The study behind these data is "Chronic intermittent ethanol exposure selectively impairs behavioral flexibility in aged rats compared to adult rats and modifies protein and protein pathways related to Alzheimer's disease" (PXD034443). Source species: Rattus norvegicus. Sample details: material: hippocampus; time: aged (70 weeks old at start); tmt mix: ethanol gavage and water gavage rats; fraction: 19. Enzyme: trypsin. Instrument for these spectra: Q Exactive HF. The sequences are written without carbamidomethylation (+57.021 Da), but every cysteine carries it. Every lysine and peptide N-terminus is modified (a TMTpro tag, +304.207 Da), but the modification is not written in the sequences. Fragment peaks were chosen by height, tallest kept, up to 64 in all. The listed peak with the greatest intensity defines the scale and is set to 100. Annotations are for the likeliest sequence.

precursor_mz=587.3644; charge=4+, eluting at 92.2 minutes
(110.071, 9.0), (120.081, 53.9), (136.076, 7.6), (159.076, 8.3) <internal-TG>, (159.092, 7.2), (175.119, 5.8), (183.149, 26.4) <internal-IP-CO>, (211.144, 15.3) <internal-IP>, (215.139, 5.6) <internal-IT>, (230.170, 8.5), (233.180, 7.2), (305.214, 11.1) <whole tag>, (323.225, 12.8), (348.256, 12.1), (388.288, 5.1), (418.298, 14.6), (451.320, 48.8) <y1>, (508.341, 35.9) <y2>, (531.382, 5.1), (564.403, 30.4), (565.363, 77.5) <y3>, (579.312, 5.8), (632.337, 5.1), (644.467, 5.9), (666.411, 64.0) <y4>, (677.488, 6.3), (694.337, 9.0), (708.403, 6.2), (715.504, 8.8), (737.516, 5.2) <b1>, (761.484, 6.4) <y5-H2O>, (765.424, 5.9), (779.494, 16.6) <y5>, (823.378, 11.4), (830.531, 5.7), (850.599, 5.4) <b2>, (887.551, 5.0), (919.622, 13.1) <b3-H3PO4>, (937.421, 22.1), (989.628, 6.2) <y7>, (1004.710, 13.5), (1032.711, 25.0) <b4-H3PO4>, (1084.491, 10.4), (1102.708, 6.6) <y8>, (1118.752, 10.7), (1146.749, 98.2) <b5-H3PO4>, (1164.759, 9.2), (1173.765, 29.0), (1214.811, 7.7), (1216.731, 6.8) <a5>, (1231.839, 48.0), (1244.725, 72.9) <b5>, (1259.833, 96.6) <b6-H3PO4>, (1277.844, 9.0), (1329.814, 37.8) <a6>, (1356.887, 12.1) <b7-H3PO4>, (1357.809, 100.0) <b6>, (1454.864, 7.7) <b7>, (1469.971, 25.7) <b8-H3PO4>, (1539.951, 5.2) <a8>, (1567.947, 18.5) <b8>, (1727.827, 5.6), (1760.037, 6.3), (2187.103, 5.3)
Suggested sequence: KLS(+79.97)LNIPIITGGK, probability 99%
PTMs: phosphorylation on S3
Calculated monoisotopic mass: 2345.4269 Da
Mass error: +0.7 ppm
Explained intensity: 67%
Order not shown by the fragments: S3-N5